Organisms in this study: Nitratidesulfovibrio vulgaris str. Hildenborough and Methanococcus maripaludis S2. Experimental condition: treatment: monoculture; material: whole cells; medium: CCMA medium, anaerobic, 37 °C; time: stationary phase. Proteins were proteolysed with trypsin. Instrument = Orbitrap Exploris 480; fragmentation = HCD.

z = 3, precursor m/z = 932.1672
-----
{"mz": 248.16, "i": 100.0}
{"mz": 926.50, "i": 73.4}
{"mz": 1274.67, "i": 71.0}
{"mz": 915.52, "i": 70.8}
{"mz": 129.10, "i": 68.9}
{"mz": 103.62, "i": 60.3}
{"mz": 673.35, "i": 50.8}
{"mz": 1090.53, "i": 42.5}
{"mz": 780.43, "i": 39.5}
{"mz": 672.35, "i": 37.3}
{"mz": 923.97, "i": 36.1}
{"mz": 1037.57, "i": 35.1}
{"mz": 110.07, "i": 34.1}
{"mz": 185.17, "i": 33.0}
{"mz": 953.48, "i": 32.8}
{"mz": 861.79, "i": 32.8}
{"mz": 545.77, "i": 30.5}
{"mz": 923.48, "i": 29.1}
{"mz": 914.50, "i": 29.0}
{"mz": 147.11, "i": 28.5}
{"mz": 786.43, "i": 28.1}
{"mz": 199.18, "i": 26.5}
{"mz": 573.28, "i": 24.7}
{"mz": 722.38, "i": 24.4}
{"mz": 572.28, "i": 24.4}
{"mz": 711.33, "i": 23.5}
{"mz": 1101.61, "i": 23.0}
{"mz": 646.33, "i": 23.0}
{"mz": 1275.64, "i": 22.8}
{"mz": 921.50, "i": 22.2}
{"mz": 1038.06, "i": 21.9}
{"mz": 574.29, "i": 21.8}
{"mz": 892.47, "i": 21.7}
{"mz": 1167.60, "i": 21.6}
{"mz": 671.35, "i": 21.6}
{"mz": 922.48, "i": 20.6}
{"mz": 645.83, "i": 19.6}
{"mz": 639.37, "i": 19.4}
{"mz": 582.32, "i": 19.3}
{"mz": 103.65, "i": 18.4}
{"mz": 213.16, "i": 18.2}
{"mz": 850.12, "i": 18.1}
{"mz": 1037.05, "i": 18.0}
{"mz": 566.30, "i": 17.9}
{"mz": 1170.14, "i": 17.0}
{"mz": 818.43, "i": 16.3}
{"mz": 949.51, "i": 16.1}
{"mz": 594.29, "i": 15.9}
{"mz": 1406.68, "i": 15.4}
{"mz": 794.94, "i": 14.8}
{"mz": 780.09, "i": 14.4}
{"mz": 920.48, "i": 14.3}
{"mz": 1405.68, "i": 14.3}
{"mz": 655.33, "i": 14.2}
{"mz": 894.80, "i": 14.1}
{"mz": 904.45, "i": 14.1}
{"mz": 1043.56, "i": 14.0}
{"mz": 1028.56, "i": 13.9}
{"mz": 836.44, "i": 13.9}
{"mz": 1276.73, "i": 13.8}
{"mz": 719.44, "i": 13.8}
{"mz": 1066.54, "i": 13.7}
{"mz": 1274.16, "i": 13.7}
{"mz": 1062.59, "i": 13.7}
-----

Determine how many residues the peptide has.
Residue count: 24.

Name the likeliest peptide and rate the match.
* LVEDHKNILTIIDTVHNKYNADTK: 0.99

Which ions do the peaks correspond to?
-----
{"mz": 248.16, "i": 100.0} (y2)
{"mz": 926.50, "i": 73.4} (precursor-NH3+++)
{"mz": 1274.67, "i": 71.0} (none)
{"mz": 915.52, "i": 70.8} (none)
{"mz": 129.10, "i": 68.9} (y1-H2O)
{"mz": 103.62, "i": 60.3} (none)
{"mz": 673.35, "i": 50.8} (none)
{"mz": 1090.53, "i": 42.5} (y9)
{"mz": 780.43, "i": 39.5} (none)
{"mz": 672.35, "i": 37.3} (none)
{"mz": 923.97, "i": 36.1} (none)
{"mz": 1037.57, "i": 35.1} (none)
{"mz": 110.07, "i": 34.1} (Imm-H)
{"mz": 185.17, "i": 33.0} (a2)
{"mz": 953.48, "i": 32.8} (y8)
{"mz": 861.79, "i": 32.8} (none)
{"mz": 545.77, "i": 30.5} (y9++)
{"mz": 923.48, "i": 29.1} (y16++)
{"mz": 914.50, "i": 29.0} (none)
{"mz": 147.11, "i": 28.5} (y1)
{"mz": 786.43, "i": 28.1} (none)
{"mz": 199.18, "i": 26.5} (none)
{"mz": 573.28, "i": 24.7} (none)
{"mz": 722.38, "i": 24.4} (b6)
{"mz": 572.28, "i": 24.4} (none)
{"mz": 711.33, "i": 23.5} (y6)
{"mz": 1101.61, "i": 23.0} (none)
{"mz": 646.33, "i": 23.0} (y11++ isotope)
{"mz": 1275.64, "i": 22.8} (none)
{"mz": 921.50, "i": 22.2} (b16++)
{"mz": 1038.06, "i": 21.9} (none)
{"mz": 574.29, "i": 21.8} (none)
{"mz": 892.47, "i": 21.7} (none)
{"mz": 1167.60, "i": 21.6} (none)
{"mz": 671.35, "i": 21.6} (none)
{"mz": 922.48, "i": 20.6} (none)
{"mz": 645.83, "i": 19.6} (y11++)
{"mz": 639.37, "i": 19.4} (none)
{"mz": 582.32, "i": 19.3} (b10++)
{"mz": 103.65, "i": 18.4} (none)
{"mz": 213.16, "i": 18.2} (b2)
{"mz": 850.12, "i": 18.1} (none)
{"mz": 1037.05, "i": 18.0} (y18++)
{"mz": 566.30, "i": 17.9} (a5)
{"mz": 1170.14, "i": 17.0} (none)
{"mz": 818.43, "i": 16.3} (y21+++)
{"mz": 949.51, "i": 16.1} (b8)
{"mz": 594.29, "i": 15.9} (b5)
{"mz": 1406.68, "i": 15.4} (y12 isotope)
{"mz": 794.94, "i": 14.8} (b14-NH3++)
{"mz": 780.09, "i": 14.4} (none)
{"mz": 920.48, "i": 14.3} (none)
{"mz": 1405.68, "i": 14.3} (y12)
{"mz": 655.33, "i": 14.2} (none)
{"mz": 894.80, "i": 14.1} (none)
{"mz": 904.45, "i": 14.1} (none)
{"mz": 1043.56, "i": 14.0} (none)
{"mz": 1028.56, "i": 13.9} (none)
{"mz": 836.44, "i": 13.9} (b7)
{"mz": 1276.73, "i": 13.8} (b11)
{"mz": 719.44, "i": 13.8} (none)
{"mz": 1066.54, "i": 13.7} (none)
{"mz": 1274.16, "i": 13.7} (b22++)
{"mz": 1062.59, "i": 13.7} (b9)
-----